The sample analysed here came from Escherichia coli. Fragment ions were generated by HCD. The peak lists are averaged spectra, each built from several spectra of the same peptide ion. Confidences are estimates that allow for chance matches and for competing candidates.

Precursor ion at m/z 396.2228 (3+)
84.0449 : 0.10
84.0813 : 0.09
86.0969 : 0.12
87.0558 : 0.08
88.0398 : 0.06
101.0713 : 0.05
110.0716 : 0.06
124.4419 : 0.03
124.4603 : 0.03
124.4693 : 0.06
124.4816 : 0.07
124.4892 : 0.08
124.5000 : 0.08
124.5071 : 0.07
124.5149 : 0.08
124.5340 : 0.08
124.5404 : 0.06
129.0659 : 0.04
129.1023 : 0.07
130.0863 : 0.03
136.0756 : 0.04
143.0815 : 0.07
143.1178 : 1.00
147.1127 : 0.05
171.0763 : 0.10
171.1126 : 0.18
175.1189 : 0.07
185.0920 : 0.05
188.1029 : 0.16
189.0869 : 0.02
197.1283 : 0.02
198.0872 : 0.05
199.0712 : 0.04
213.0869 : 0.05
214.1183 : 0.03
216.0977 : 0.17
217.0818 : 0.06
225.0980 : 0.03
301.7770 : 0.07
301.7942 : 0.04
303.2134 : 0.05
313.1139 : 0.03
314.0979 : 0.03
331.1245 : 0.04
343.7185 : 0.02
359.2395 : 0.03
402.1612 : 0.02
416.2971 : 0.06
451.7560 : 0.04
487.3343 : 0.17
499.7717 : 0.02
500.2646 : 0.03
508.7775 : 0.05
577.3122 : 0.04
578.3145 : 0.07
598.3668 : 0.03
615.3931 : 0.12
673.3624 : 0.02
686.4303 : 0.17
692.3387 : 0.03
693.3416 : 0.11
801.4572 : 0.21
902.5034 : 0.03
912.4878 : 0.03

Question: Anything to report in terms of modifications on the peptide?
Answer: No reportable modification.

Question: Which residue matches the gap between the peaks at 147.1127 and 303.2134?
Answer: The spacing comes out at 156.1007. That corresponds to arginine (R), residue mass 156.1011.

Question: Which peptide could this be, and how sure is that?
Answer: AVNTDAQALRK
P(correct): 0.99

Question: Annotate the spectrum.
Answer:
  84.04 imm(Q-NH3)
  84.08 imm(K-NH3)
  86.10 imm(L/I)
  87.06 imm(N)
  88.04 imm(D)
  101.07 imm(Q)
  129.10 y1-H2O+
  130.09 y1-NH3+
  143.12 a2+
  147.11 y1+
  171.11 b2+
  188.10 int NT-CO
  189.09 int TD-CO
  198.09 int NT-H2O
  199.07 int TD-H2O
  214.12 int VN
  216.10 int NT
  217.08 int TD
  303.21 y2+
  313.11 int NTD-H2O
  331.12 int NTD
  343.72 y6++
  402.16 int NTDA
  416.30 y3+
  451.76 y8++
  487.33 y4+
  499.77 y9-H2O++
  500.26 y9-NH3++
  508.78 y9++
  598.37 y5-NH3+
  615.39 y5+
  686.43 y6+
  801.46 y7+
  902.50 y8+

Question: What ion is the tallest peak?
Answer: m/z 143.1178 corresponds to a2+, i.e. the first 2 residues (AV), charge 1+, minus CO.